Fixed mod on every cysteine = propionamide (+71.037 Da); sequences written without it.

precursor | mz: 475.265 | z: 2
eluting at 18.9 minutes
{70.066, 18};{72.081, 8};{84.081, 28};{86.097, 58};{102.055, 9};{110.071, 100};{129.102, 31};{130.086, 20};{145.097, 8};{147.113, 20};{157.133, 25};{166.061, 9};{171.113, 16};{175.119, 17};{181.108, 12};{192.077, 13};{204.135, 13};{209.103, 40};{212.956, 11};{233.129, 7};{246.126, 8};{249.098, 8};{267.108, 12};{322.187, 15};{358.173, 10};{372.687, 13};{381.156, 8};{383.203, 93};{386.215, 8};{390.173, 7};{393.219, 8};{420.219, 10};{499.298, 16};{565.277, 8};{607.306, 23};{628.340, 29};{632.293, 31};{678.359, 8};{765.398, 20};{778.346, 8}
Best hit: AIHELNPR
Probability: 0.99
Calculated mass: 948.5141 Da; Bonds covered: 6 of 7
Peak annotations:
175.12,y1+
386.22,y3+
499.30,y4+
628.34,y5+
765.40,y6+
383.20,y6++
322.19,b3+
678.36,b6+
157.13,a2+
249.10,int. HE-H2O
267.11,int. HE
70.07,Imm-P
86.10,Imm-L/I
102.06,Imm-E
110.07,Imm-H

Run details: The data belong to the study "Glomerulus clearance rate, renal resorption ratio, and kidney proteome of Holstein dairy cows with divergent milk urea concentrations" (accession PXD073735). The sample derives from Bos taurus. Sample conditions: strain: German Holstein; material: kidney cortex and medulla; medium: total mixed ration, 15% crude protein. Enzyme: trypsin. The mass spectrometer was Q Exactive HF.